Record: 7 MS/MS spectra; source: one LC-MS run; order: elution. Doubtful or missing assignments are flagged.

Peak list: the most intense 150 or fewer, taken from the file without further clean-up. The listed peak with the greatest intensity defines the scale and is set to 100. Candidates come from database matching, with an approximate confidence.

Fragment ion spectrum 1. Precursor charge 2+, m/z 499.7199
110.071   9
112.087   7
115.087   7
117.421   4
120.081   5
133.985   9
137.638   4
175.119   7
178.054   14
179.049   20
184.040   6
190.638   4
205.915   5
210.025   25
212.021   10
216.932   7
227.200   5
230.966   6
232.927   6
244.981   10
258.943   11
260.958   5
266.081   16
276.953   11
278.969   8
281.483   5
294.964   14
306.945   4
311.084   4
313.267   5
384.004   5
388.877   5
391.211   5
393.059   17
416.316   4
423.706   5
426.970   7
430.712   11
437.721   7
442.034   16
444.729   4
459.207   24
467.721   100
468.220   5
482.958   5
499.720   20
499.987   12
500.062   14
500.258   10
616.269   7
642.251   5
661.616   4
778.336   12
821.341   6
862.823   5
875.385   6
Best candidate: not identified

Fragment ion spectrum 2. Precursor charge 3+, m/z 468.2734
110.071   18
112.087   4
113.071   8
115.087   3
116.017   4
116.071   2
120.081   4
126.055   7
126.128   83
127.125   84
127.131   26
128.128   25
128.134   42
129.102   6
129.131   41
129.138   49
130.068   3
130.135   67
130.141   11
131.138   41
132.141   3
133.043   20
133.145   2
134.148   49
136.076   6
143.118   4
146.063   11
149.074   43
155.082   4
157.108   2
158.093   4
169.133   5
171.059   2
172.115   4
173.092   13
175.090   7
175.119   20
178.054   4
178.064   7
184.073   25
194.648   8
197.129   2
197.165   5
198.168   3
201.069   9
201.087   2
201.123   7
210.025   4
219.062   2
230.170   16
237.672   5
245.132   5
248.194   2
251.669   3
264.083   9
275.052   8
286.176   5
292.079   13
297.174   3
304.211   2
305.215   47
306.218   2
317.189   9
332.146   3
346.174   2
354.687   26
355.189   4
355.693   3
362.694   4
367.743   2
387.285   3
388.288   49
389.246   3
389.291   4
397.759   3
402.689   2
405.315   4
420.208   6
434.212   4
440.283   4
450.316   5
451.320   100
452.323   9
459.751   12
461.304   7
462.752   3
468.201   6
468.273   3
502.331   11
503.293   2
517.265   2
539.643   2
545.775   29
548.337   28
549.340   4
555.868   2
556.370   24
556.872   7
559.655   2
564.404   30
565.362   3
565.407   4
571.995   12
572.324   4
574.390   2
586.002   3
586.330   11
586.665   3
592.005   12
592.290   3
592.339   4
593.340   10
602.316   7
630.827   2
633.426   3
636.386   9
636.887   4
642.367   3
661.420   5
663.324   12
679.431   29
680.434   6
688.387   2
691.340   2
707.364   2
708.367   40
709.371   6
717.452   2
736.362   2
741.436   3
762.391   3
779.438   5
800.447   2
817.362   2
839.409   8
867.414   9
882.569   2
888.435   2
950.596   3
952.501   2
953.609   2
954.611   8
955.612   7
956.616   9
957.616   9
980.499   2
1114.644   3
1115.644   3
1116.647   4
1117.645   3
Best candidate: [TMTpro]-C[Carbamidomethyl]GSVMLK[TMTpro], 50%
Peak identities:
- 126.13: reporter
- 127.13: reporter
- 127.13: reporter
- 128.13: reporter
- 128.13: reporter
- 129.13: reporter
- 129.14: reporter
- 130.14: reporter
- 130.14: reporter
- 131.14: reporter
- 132.14: reporter
- 133.04: imm C(cam)
- 133.15: reporter
- 134.15: reporter
- 305.22: cleaved tag
- 306.22: cleaved tag isotope
- 389.25: y4-NH3++
- 397.76: y4++
- 451.32: y1
- 452.32: y1 isotope
- 468.27: precursor+++
- 564.40: y2
- 565.41: y2 isotope
- 708.37: b4
- 709.37: b4 isotope
- 839.41: b5

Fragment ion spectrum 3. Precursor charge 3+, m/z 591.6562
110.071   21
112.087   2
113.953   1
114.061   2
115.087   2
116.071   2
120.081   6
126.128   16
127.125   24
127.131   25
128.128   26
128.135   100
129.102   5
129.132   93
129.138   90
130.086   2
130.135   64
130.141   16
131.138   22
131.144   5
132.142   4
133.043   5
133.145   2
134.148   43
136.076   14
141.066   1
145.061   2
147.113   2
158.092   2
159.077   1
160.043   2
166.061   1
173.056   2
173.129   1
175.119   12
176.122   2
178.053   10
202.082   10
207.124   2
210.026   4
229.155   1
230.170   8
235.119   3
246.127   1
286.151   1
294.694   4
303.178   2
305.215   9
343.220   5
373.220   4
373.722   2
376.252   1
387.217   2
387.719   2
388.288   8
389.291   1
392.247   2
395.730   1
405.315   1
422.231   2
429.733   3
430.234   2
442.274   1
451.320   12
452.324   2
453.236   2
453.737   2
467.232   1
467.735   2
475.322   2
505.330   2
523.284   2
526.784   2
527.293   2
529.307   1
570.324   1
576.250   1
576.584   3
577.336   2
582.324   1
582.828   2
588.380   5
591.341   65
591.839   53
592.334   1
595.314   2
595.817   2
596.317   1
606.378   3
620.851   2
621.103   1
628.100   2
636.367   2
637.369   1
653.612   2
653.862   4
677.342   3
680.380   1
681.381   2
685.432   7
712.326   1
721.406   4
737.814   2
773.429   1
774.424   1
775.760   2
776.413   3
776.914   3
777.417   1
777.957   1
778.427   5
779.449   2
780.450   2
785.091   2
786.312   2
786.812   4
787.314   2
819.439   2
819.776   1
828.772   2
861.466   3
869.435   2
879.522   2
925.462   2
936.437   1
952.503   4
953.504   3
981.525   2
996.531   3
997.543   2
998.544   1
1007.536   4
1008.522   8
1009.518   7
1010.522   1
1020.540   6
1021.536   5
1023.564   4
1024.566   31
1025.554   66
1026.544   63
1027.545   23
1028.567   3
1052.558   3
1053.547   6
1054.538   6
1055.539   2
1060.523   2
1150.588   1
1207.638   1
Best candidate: no reliable match

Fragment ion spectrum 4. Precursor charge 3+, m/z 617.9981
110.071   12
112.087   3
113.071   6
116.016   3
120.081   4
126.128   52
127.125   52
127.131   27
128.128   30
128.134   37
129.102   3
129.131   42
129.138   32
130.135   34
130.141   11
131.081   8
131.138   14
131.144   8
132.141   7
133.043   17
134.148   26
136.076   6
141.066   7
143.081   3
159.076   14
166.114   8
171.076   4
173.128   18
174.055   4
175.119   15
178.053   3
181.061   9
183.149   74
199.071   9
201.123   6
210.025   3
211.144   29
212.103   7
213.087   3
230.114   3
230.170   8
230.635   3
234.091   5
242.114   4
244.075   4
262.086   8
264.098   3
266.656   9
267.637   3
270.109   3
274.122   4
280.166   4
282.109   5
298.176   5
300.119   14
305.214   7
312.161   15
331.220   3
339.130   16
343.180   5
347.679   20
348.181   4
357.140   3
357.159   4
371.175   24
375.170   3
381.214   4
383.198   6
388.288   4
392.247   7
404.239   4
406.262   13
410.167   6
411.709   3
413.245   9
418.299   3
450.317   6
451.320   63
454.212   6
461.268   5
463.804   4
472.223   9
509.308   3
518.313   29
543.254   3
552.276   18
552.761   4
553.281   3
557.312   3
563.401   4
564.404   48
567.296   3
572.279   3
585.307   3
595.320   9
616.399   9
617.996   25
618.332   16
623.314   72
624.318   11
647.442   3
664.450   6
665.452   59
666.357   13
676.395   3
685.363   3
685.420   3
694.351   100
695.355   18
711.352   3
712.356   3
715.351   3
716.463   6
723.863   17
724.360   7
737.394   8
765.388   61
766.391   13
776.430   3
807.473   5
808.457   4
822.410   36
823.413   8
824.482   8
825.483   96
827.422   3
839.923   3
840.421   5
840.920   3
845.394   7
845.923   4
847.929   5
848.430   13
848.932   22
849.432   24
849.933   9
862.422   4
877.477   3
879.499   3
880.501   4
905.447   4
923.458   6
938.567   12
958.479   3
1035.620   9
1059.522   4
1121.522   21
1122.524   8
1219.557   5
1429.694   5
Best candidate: [TMTpro]-TPLC[Carbamidomethyl]TLC[Carbamidomethyl]LEERR, 85%
Molecular formula: C71[13C]7H135N21[15N]2O24S2 | Calculated mass: 1850.9667 Da | Error: +3.1 ppm | Intensity explained: 28% | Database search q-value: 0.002 | Protein: Peroxisome biogenesis factor 10 (Pex10, B1AUE5) | Position in protein: 268-279 | Residues the ladder does not order: P2-C4, C7-E9
Peak identities:
- 112.09: imm R-NH3
- 126.13: reporter
- 127.13: reporter
- 127.13: reporter
- 128.13: reporter
- 128.13: reporter
- 129.13: reporter
- 129.14: reporter
- 130.14: reporter
- 130.14: reporter
- 131.14: reporter
- 131.14: reporter
- 132.14: reporter
- 133.04: imm C(cam)
- 134.15: reporter
- 166.11: y2++
- 175.12: y1
- 230.64: y3++
- 305.21: cleaved tag
- 331.22: y2
- 406.26: b1
- 572.28: y4-NH3
- 618.00: precursor+++
- 618.33: precursor+++ isotope
- 685.36: y5-NH3
- 715.35: y11-NH3++
- 723.86: y11++
- 724.36: y11++ isotope
- 776.43: b4
- 845.39: y6-NH3
- 862.42: y6
- 877.48: b5
- 958.48: y7-NH3
- 1059.52: y8-NH3
- 1219.56: y9-NH3
- 1429.69: y11-NH3

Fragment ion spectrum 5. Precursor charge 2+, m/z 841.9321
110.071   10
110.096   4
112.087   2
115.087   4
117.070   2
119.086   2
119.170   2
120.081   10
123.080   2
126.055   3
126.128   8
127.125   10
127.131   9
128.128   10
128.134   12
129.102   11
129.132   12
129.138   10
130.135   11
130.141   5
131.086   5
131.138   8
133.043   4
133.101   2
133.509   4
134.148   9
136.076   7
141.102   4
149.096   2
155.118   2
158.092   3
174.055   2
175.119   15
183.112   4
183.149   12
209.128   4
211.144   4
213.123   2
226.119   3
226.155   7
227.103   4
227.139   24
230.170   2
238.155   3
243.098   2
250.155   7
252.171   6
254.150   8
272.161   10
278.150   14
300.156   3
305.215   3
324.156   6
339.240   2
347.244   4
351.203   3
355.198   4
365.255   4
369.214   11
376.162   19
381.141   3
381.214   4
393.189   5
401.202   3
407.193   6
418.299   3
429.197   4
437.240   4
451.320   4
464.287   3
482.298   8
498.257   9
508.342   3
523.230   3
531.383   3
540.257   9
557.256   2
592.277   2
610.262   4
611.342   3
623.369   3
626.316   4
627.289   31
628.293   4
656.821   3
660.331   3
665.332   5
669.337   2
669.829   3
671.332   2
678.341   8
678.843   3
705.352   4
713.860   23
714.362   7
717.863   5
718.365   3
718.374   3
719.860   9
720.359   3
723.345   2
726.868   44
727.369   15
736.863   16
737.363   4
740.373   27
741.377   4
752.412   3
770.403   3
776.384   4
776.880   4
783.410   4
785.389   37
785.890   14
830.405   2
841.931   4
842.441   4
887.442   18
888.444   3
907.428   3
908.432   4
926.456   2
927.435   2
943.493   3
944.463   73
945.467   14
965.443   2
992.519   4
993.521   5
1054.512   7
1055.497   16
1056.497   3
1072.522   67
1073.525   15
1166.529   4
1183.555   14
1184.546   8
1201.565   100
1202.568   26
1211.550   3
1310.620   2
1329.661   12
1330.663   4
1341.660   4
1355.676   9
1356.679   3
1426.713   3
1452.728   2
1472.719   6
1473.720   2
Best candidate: no confident match

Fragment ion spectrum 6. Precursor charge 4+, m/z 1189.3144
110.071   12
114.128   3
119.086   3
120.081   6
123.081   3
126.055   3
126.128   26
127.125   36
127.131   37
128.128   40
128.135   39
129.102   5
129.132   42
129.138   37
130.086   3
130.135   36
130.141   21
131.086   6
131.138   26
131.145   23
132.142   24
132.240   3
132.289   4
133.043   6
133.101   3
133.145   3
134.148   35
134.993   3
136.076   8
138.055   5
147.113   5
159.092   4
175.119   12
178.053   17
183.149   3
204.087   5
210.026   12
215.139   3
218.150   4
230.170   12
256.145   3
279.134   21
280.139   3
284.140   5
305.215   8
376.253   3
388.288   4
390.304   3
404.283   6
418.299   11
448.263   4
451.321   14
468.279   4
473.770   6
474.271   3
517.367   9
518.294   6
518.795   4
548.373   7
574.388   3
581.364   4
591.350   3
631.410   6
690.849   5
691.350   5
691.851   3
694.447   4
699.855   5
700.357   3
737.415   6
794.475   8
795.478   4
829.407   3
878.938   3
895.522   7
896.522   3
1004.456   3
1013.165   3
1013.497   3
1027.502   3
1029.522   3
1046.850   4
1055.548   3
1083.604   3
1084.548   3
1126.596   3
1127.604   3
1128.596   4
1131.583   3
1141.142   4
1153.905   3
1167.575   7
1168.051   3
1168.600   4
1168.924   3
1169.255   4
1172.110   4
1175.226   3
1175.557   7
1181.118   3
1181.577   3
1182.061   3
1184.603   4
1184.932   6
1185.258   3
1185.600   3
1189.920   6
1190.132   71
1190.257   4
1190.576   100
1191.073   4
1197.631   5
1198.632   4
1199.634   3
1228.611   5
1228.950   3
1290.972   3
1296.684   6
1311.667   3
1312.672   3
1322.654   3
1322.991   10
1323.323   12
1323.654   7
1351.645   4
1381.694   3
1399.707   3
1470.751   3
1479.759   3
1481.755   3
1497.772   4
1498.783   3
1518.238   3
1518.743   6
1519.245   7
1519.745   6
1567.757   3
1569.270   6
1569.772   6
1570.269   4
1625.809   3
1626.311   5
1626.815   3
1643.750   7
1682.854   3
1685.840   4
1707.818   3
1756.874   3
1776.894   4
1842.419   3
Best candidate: unknown

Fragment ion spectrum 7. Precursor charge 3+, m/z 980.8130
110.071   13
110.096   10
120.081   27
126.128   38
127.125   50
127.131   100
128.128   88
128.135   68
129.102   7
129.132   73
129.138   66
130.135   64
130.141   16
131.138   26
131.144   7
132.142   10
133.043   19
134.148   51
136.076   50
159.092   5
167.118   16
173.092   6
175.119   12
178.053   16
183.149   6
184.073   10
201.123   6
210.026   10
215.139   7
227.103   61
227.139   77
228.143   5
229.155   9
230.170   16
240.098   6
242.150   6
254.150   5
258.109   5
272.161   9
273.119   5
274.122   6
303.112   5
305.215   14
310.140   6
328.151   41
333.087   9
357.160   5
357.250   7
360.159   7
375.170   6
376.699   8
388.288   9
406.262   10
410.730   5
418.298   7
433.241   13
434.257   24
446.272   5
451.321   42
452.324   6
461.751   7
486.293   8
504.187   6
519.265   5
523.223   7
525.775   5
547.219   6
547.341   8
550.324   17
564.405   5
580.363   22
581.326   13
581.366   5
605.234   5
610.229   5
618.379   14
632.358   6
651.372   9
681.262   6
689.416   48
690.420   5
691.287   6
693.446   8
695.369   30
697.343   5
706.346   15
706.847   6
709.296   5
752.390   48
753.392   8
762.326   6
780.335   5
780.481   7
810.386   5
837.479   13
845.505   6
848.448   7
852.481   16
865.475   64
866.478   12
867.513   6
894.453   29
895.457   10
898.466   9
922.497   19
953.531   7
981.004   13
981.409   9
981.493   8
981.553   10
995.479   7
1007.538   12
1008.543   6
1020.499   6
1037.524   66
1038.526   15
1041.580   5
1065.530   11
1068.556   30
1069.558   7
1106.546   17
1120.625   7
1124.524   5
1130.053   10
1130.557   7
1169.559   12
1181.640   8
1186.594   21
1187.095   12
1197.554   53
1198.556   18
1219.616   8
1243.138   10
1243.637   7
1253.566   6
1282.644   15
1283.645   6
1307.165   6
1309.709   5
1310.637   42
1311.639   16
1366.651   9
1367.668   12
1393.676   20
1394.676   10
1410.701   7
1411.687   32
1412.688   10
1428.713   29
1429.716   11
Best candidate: not identified

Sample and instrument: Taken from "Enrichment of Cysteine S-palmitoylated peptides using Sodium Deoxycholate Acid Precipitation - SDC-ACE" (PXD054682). Species in the dataset: Acyrthosiphon pisum and Mus musculus. The sample: material: tissue membrane protein fraction (pooled TMT mix of six tissues); tmt channels: kidney, heart, brain, liver, brown adipose tissue, white adipose tissue (2 replicates each), tissue mixture; extract: SDC-ACE enriched de-palmitoylated peptides; method: TMTpro labelling, high pH RP fractionation, Orbitrap Exploris 480, HCD; fraction: high pH fraction 05. The protease here was trypsin. Dissociation method: HCD.